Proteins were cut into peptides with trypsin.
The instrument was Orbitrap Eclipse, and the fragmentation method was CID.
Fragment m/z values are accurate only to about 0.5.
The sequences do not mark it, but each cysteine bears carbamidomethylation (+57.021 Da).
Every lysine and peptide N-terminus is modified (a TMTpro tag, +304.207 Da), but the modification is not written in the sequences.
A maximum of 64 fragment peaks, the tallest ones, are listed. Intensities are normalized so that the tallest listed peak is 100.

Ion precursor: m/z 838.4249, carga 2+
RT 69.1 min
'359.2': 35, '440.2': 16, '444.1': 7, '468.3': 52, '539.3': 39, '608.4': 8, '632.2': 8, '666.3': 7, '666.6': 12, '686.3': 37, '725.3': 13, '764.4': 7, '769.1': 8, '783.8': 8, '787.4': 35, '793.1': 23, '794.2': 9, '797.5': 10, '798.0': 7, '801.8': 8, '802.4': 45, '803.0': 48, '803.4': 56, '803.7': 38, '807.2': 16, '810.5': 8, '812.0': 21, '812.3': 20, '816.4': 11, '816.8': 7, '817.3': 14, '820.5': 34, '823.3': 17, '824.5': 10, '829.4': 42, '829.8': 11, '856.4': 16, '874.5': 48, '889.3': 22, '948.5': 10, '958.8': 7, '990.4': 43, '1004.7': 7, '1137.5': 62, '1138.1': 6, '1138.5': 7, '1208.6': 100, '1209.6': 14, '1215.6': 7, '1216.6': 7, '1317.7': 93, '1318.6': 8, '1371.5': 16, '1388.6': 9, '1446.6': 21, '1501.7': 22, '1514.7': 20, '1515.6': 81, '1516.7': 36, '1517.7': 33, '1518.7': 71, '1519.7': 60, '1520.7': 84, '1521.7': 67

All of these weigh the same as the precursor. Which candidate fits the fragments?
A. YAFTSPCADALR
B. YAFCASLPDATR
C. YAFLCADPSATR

A

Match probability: 0.99
Annotated peaks:
mz,ion
359.2,y3
440.2,a1
468.3,b1
539.3,b2
686.3,b3
787.4,b4
802.4,y7
829.4,parent-H2O 2+
856.4,b5-H2O
874.5,b5
889.3,y8
990.4,y9
1137.5,y10
1208.6,y11
1209.6,y11 isotope
1317.7,b9
1318.6,b9 isotope
1388.6,b10
1501.7,b11